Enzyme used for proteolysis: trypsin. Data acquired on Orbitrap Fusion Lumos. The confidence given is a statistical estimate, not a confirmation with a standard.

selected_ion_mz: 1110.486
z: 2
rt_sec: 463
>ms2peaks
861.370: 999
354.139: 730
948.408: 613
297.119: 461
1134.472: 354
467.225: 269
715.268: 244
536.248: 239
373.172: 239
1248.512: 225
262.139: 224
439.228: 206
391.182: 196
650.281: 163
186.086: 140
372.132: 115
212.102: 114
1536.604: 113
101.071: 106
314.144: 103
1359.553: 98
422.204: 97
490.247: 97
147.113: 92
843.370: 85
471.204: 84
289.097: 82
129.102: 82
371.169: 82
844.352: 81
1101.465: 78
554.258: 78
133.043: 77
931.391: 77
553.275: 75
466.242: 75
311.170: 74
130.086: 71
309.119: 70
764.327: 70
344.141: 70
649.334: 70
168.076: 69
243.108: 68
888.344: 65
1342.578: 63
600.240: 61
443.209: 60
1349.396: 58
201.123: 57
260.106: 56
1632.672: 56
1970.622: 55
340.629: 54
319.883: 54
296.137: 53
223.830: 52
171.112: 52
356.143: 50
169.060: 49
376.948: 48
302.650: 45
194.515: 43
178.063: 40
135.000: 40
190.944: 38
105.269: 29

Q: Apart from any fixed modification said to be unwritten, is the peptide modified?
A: Yes (carbamidomethylation on C8 and carbamidomethylation on C16).

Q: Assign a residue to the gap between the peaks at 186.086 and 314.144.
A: With a residue mass of 128.059, glutamine (Q) matches the gap of 128.058.

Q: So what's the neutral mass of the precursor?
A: Computed: 2218.957 Da. Method: (m/z − 1.00728) × 2.

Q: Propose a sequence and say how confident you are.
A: QGQGLSLC[Carbamidomethyl]QNGESPNC[Carbamidomethyl]VEDK
Confidence: very strong
Alternatives: none found

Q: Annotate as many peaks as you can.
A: 147.113 is y1, 262.139 is y2, 391.182 is y3, 490.247 is y4, 650.281 is y5, 764.327 is y6, 861.370 is y7, 948.408 is y8, 1134.472 is y10, 1248.512 is y11, 1536.604 is y13, 186.086 is b2, 314.144 is b3, 371.169 is b4, 129.102 is y1-H2O, 130.086 is y1-NH3, 373.172 is y3-H2O, 843.370 is y7-H2O, 844.352 is y7-NH3, 931.391 is y8-NH3, 1359.553 is y12-NH3, 1632.672 is y14-NH3, 168.076 is b2-H2O, 169.060 is b2-NH3, 296.137 is b3-H2O, 297.119 is b3-NH3, 354.139 is b4-NH3, 466.242 is b5-H2O, 467.225 is b5-NH3, 553.275 is b6-H2O, 554.258 is b6-NH3, 1342.578 is b13-NH3, 101.071 is a1, 171.112 is int GL, 201.123 is int LS, 212.102 is int PN, 243.108 is int QN, 260.106 is int C[Carbamidomethyl]V, 289.097 is int C[Carbamidomethyl]Q, 372.132 is int PNC[Carbamidomethyl], 471.204 is int PNC[Carbamidomethyl]V, 600.240 is int PNC[Carbamidomethyl]VE, 715.268 is int PNC[Carbamidomethyl]VED, 133.043 is immonium C(cam)

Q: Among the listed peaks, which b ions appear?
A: b2, b3 and b4.